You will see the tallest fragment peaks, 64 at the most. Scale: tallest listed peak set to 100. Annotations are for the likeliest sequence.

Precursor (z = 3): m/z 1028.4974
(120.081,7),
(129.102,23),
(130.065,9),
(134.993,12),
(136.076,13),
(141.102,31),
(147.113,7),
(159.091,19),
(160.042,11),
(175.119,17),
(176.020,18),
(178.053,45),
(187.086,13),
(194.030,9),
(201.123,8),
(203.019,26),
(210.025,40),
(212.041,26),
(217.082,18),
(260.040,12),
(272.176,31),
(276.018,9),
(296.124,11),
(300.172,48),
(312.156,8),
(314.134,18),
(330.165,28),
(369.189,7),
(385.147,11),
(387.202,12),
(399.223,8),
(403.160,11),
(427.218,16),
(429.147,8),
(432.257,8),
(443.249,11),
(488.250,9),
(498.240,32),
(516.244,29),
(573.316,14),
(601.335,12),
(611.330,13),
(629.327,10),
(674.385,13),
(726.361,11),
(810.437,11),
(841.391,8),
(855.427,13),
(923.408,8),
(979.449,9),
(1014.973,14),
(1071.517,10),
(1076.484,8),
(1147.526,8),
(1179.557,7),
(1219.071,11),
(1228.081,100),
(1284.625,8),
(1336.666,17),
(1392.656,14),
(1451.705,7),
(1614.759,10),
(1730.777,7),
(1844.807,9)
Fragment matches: y22^2 at 1228.081; b2 at 300.172; b4-18 at 498.240; a2 at 272.176; b4 at 516.244; internal SEI at 330.165; imm. W at 159.091; internal PSE at 314.134; internal SE at 217.082; y12 at 1336.666; y1 at 175.119; internal SEIP at 427.218; y25^2 at 1392.656; y18^2 at 1014.973; imm. Y at 136.076; b5-18 at 611.330; y5 at 674.385; b3 at 387.202; a5 at 601.335; internal WSE at 403.160; internal PSE-18 at 296.124; y22-18^2 at 1219.071; y13^2 at 726.361; b5 at 629.327; y19^2 at 1071.517; y14 at 1614.759; y16 at 1844.807; y17^2 at 979.449; a4 at 488.250; y3 at 432.257; internal SEI-18 at 312.156; y23^2 at 1284.625; b3-18 at 369.189; y13 at 1451.705; y21^2 at 1179.557
Best candidate: LWSEIPSEIAIDDYDSSGTSKDEIKER
How sure: 99%
Elemental formula: C133H207N33O51
Monoisotopic mass: 3082.4619 Da
Precursor error: +2.8 ppm
Share of listed intensity explained: 59%
Bonds covered: 15 of 26
Protein: Inositol 1,4,5-trisphosphate-gated calcium channel ITPR1 (Itpr1, P11881)
Organism: Mus musculus
Precursor neutral mass: 3082.470 Da

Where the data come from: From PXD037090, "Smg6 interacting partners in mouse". Organism(s): Mus musculus. Recorded for this sample: material: testis lysate; treatment: immunoprecipitation with anti-SMG7. Proteins were digested with trypsin. Instrument: LTQ Orbitrap Elite (fragmentation by HCD).